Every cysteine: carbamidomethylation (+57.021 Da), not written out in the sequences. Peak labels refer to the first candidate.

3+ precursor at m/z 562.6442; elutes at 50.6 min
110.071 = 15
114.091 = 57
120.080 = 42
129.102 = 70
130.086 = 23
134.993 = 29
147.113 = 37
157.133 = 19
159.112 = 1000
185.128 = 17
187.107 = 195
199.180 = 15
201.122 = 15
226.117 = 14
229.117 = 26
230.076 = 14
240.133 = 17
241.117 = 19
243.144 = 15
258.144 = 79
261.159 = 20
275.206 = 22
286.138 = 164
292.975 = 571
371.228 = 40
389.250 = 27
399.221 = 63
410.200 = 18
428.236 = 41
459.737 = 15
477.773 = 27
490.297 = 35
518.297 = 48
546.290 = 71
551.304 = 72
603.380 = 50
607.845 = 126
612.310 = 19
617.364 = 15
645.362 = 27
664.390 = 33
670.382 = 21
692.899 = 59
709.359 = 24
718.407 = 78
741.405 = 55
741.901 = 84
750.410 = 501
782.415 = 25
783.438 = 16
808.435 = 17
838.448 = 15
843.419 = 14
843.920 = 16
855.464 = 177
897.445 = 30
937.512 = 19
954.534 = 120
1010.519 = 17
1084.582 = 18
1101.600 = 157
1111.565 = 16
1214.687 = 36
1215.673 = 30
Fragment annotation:
147.113 y1
275.206 y2
389.250 y3
490.297 y4
603.380 y5
718.407 y6
855.464 y7
428.236 y7^2
954.534 y8
477.773 y8^2
1101.600 y9
551.304 y9^2
1214.687 y10
607.845 y10^2
664.390 y11^2
692.899 y12^2
750.410 y13^2
187.107 b2
129.102 y1-18
130.086 y1-17
937.512 y8-17
1084.582 y9-17
741.405 y13-18^2
741.901 y13-17^2
159.112 a2
201.122 int. DL-28
229.117 int. DL
243.144 int. NK
261.159 int. IF
286.138 int. N[Deamidated]GI
399.221 int. N[Deamidated]GII
110.071 imm(H)
120.080 imm(F)
Best hit: SVN[Deamidated]GIIFVHDLTNKK
Est. probability: 99%
Calculated mass: 1684.9148 Da
Precursor mass error: -2.4 ppm
Share of listed intensity explained: 72%
Protein: Rab-like protein 3 (RABL3, Q5HYI8)
Position in protein: 87-101

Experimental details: Species of origin: Homo sapiens. MS2 fragmentation method: HCD.